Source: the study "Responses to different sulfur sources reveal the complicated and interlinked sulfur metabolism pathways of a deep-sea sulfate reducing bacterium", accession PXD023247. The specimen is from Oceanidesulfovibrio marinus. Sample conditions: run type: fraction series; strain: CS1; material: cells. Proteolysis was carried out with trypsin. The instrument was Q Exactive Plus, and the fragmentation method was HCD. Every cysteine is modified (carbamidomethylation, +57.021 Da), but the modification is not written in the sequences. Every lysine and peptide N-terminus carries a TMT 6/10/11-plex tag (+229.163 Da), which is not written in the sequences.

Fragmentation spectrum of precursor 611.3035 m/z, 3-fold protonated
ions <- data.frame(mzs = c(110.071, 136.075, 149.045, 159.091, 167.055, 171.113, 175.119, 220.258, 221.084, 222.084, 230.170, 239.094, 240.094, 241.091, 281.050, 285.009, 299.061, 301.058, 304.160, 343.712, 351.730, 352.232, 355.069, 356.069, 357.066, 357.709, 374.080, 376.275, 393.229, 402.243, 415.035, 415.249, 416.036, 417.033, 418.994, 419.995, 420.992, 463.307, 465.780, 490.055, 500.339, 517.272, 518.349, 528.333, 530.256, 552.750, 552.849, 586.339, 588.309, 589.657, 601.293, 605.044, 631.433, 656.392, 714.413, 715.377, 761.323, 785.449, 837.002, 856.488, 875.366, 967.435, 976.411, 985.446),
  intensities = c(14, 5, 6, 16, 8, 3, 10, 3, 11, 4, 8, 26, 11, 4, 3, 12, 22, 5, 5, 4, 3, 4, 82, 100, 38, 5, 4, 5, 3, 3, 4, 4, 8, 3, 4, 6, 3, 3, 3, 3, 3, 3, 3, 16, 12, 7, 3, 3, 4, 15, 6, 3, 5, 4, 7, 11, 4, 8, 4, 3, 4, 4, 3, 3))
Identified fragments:
mz,ion
175.119,y1 +R
304.160,y2 +E
530.256,y4 +PE
601.293,y5 +A
761.323,y6 +C
875.366,y7 +N
976.411,y8 +T
415.249,b2 +AN
528.333,b3 +L
714.413,b4 +W
785.449,b5 +A
856.488,b6 +A
500.339,a3
159.091,immonium W
230.170,tag ion
Best match: ANLWAATNCAPEER
Conf.: 0.99
Chemical formula: C75[13C]4H123N22[15N]O25S | Monoisotopic mass: 1830.8886 Da | Precursor error: +0.1 ppm | Matched intensity: 18% | Bond coverage: 11 of 13 | Protein's organism: Oceanidesulfovibrio marinus | Measured neutral mass: 1830.889 Da | Order not fixed by the main ion series: A1-N2, P11-E12